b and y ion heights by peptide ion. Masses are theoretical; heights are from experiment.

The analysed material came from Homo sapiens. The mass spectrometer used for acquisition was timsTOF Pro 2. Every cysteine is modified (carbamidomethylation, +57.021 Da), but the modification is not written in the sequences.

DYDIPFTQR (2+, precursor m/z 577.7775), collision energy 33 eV
279.098;184 <b2>
303.178;177 <y2>
394.124;602 <b3>
404.225;43 <y3>
507.209;156 <b4>
551.294;242 <y4>
604.261;206 <b5>
648.346;999 <y5>
761.430;234 <y6>
876.457;149 <y7>

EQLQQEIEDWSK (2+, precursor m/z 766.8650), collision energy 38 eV
258.108;734 <b2>
371.193;684 <b3>
420.224;629 <y3>
499.251;829 <b4>
535.251;390 <y4>
664.294;999 <y5>
756.352;385 <b6>
777.378;544 <y6>
906.420;754 <y7>
1034.479;455 <y8>
1162.537;365 <y9>
1275.622;395 <y10>

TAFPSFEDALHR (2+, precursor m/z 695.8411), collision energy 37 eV
504.245;746 <b5>
611.326;999 <y5>
740.369;445 <y6>
887.437;708 <y7>
974.469;220 <y8>
1071.522;340 <y9>
1079.504;604 <b10>

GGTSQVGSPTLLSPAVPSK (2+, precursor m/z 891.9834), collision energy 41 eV
234.145;604 <y2>
331.198;999 <y3>
430.266;403 <y4>
431.188;559 <b5>
530.257;470 <b6>
587.278;257 <b7>
598.356;727 <y6>
674.310;339 <b8>
685.388;939 <y7>
798.472;540 <y8>
872.411;455 <b10>
911.556;652 <y9>
985.495;328 <b11>
1098.579;89 <b12>
1109.656;425 <y11>
1185.611;257 <b13>
1196.688;276 <y12>
1253.710;291 <y13>
1352.778;544 <y14>
1353.701;455 <b15>
1452.769;358 <b16>

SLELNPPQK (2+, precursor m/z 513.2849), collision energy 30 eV
330.166;426 <b3>
443.250;69 <b4>
583.320;999 <y5>
696.404;296 <y6>
825.446;803 <y7>

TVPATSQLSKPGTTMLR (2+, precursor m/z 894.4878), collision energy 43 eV
298.176;688 <b3>
685.352;761 <b7>
775.413;708 <y7>
798.436;635 <b8>
903.508;622 <y8>
990.540;999 <y9>
1231.683;397 <y11>
1490.800;377 <y14>

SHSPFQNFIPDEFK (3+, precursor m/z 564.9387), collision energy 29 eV
294.181;320 <y2>
312.130;509 <b3>
318.155;891 <y5^2+>
423.224;834 <y3>
473.214;815 <b8^2+>
538.251;754 <y4>
556.251;410 <b5>
635.304;999 <y5>
684.310;405 <b6>
748.388;664 <y6>
798.353;547 <b7>
945.421;377 <b8>
1009.499;500 <y8>
1137.557;471 <y9>

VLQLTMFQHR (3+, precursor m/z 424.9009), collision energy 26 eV
312.178;410 <y2>
359.676;352 <y5^2+>
410.200;398 <y6^2+>
440.236;700 <y3>
530.771;555 <y8^2+>
587.305;999 <y4>
587.313;459 <y9^2+>
718.345;919 <y5>
819.393;647 <y6>
932.477;299 <y7>